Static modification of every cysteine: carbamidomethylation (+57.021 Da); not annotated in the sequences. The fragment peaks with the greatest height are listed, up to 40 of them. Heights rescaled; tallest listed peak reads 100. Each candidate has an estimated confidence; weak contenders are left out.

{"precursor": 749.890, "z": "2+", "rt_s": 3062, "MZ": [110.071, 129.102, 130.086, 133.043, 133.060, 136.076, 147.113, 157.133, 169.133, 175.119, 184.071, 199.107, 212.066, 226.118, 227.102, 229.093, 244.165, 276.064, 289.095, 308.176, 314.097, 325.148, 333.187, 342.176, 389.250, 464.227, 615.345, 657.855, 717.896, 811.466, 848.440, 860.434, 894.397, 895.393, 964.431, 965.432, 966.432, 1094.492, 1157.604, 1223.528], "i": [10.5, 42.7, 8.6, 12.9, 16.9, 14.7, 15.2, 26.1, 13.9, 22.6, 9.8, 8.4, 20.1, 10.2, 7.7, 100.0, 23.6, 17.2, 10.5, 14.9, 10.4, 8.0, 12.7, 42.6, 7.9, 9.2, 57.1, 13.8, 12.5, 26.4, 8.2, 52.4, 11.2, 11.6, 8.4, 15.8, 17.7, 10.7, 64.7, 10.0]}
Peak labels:
229.093 → b2
1157.604 → y11
860.434 → y8
129.102 → y1-H2O
342.176 → b3
212.066 → b2-NH3
147.113 → y1
130.086 → y1-NH3
325.148 → b3-NH3
Interpretation: NNLPTVPSTIGEEK (confidence 90%)
Modifications: none | Theoretical neutral mass: 1497.7675 Da | Organism: Nasonia vitripennis | Neutral mass: 1497.765 Da | Residues the ladder does not order: P4-V6, P7-E13

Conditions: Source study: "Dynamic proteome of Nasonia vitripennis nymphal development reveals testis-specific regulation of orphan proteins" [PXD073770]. The biological source of the sample is Nasonia vitripennis. The digestion used trypsin. Instrument: Q Exactive HF.